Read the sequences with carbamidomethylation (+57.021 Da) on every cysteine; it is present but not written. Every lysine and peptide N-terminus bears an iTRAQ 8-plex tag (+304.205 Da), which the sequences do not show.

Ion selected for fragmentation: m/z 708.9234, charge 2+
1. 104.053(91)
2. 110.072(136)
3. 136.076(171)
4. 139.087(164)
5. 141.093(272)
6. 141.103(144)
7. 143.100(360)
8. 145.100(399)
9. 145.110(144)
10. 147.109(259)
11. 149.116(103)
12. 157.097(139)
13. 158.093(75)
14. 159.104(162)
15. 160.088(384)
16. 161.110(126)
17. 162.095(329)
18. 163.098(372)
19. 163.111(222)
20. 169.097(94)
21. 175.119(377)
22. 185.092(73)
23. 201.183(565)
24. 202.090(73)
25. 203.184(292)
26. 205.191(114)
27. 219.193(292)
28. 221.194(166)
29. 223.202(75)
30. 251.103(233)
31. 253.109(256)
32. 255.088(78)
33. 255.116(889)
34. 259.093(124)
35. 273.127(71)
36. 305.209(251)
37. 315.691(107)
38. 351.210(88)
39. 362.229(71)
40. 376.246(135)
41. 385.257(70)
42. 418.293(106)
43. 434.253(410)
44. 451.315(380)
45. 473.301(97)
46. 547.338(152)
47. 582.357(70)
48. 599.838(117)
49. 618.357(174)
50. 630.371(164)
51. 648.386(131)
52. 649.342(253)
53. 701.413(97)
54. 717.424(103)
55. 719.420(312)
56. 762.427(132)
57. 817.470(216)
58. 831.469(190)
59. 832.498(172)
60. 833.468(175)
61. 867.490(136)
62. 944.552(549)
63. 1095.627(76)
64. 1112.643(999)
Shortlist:
1) PAINVGLSVSR (moderate)
Neutral mass: 1415.832 Da
Matched peaks: 175.12: y1 | 618.36: y6 | 717.42: y7 | 831.47: y8 | 944.55: y9 | 473.30: b2 | 158.09: y1-NH3

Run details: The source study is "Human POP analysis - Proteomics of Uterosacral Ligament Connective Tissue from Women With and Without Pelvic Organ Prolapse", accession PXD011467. Sample: Homo sapiens. Sample conditions: material: uterosacral ligament connective tissue. The digesting enzyme was trypsin. Measurements were performed with Q Exactive as the instrument.